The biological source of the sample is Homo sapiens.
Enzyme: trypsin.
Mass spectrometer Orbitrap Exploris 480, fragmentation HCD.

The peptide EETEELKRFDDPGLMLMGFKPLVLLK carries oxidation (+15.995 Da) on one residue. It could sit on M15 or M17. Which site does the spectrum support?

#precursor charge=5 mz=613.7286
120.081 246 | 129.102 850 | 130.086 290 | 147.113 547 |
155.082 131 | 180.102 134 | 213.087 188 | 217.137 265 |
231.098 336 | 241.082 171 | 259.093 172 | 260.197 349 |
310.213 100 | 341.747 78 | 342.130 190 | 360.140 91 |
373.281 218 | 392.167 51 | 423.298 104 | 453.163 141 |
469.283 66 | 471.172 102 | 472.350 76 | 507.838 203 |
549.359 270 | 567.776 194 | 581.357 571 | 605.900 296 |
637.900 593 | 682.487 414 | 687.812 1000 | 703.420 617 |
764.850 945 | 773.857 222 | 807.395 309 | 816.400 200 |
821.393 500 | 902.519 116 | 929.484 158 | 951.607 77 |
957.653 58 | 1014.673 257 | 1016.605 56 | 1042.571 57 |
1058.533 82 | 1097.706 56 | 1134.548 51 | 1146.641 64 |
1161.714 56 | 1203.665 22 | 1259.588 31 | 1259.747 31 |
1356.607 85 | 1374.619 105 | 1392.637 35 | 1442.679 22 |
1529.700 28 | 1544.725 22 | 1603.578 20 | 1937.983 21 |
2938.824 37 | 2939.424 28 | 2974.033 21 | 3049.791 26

The assignment to M17 agrees with y10++ at 581.357, y11++ at 637.900 and y10 at 1161.714, while the assignment to M15 does not. Answer: M17 (EETEELKRFDDPGLMLM(+15.99)GFKPLVLLK).

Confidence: confident
Identified fragments: [(120.081, "Imm-F"), (129.102, "y1-H2O"), (130.086, "y1-NH3"), (147.113, "y1"), (155.082, "int PG"), (213.087, "int DP"), (231.098, "a2"), (241.082, "b2-H2O"), (259.093, "b2"), (260.197, "y2"), (310.213, "int PLV"), (341.747, "y6++"), (342.130, "b3-H2O"), (360.140, "b3"), (373.281, "y3"), (392.167, "int MLM(+15.99)"), (423.298, "int PLVL"), (469.283, "y12+++"), (471.172, "b4-H2O"), (472.350, "y4"), (507.838, "y9++"), (549.359, "y10-CH4SO++"), (581.357, "y10++"), (605.900, "y11-CH4SO++"), (637.900, "y11++"), (682.487, "y6"), (687.812, "b11-H2O++"), (703.420, "y12++"), (764.850, "b13-H2O++"), (773.857, "b13++"), (821.393, "b14-H2O++"), (957.653, "y8"), (1014.673, "y9"), (1097.706, "y10-CH4SO"), (1161.714, "y10"), (1259.588, "b10-H2O"), (1374.619, "b11-H2O"), (1392.637, "b11")]